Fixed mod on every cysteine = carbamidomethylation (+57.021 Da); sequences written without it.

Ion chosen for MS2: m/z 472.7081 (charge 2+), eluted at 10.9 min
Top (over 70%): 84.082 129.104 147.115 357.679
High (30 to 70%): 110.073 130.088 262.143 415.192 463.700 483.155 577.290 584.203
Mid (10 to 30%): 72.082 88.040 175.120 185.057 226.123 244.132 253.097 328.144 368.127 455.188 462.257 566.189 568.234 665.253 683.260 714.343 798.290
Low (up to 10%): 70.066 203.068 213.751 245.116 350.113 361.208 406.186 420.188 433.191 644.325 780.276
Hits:
1. DDHDTVDK, probability 0.99
PTMs: none
Calculated monoisotopic mass: 943.3883 Da
Precursor mass error: +14.1 ppm
Intensity explained: 89%
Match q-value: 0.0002
Source protein: Heterogeneous nuclear ribonucleoprotein A3 (HNRNPA3, P51991)
Observed mass: 943.402 Da
Peaks accounted for: {"y_1": 147.115, "y_2": 262.143, "y_3": 361.208, "y_4": 462.257, "y_5": 577.290, "y_6": 714.343, "y_6^2": 357.679, "y_7^2": 415.192, "b_3": 368.127, "b_4": 483.155, "b_5": 584.203, "b_6": 683.260, "b_7": 798.290, "y_1-H2O": 129.104, "y_1-NH3": 130.088, "y_2-H2O": 244.132, "y_2-NH3": 245.116, "y_7-H2O^2": 406.186, "b_3-H2O": 350.113, "b_5-H2O": 566.189, "b_6-H2O": 665.253, "b_7-H2O": 780.276, "a_1": 88.040, "a_2": 203.068, "precursor-H2O^2": 463.700, "int DH": 253.097, "Imm-V": 72.082, "Imm-K-NH3": 84.082, "Imm-H": 110.073}

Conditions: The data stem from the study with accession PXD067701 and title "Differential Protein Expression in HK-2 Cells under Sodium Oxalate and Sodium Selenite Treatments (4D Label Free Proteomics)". Organism(s): Homo sapiens. Sample conditions: strain: HK-2; material: cells; treatment: sodium oxalate. The sample was digested using trypsin. Instrument: Q Exactive; fragmentation: HCD.